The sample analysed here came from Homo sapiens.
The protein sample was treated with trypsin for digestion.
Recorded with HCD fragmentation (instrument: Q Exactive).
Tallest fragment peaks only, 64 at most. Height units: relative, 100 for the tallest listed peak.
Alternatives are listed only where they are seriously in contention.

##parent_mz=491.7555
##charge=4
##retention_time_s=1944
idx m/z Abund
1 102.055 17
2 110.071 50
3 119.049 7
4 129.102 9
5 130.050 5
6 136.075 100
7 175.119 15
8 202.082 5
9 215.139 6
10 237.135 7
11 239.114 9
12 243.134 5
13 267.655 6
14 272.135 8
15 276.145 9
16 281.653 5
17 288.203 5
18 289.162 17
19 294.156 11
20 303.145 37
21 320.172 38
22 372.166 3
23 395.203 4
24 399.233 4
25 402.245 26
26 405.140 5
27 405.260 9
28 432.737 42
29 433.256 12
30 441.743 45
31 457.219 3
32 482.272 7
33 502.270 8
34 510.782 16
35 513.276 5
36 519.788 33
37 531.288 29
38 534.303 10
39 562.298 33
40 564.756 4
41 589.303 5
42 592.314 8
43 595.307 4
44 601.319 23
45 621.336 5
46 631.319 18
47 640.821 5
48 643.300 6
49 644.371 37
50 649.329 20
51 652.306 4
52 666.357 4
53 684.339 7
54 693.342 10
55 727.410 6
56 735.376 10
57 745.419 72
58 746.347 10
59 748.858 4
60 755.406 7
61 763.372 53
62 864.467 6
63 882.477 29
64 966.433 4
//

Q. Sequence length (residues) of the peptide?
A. 16 residues.

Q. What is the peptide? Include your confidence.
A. YRIESNYGVHTLEINR, 0.99

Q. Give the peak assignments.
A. 102.055 imm(E); 110.071 imm(H); 136.075 imm(Y); 175.119 y1; 202.082 int(SN); 215.139 int(TL); 237.135 int(VH); 239.114 int(HT); 243.134 int(IE); 272.135 y2-17; 281.653 b4^2; 289.162 y2; 294.156 int(GVH); 303.145 b2-17; 320.172 b2; 395.203 int(GVHT); 399.233 int(RIE); 402.245 y3; 405.260 a3; 432.737 y7-18^2; 433.256 b3; 441.743 y7^2; 457.219 int(YGVH); 482.272 y8-18^2; 510.782 y9-18^2; 513.276 y4-18; 519.788 y9^2; 531.288 y4; 534.303 a4; 562.298 b4; 592.314 y10-18^2; 601.319 y10^2; 621.336 a5; 631.319 b5-18; 644.371 y5; 649.329 b5; 652.306 b11-17^2; 693.342 y12-17^2; 727.410 y6-18; 735.376 a6; 745.419 y6; 746.347 b6-17; 763.372 b6; 864.467 y7-18; 882.477 y7; 966.433 b8-17

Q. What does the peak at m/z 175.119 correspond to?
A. m/z 175.119: y1, the last residue (R), charge 1+.

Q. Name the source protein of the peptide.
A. Myomesin-2 (MYOM2, P54296), residues 203 to 218.

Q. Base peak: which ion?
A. The peak at m/z 136.075 belongs to imm(Y), i.e. the immonium ion of tyrosine.

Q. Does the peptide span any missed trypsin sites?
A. Yes, 1: after R2.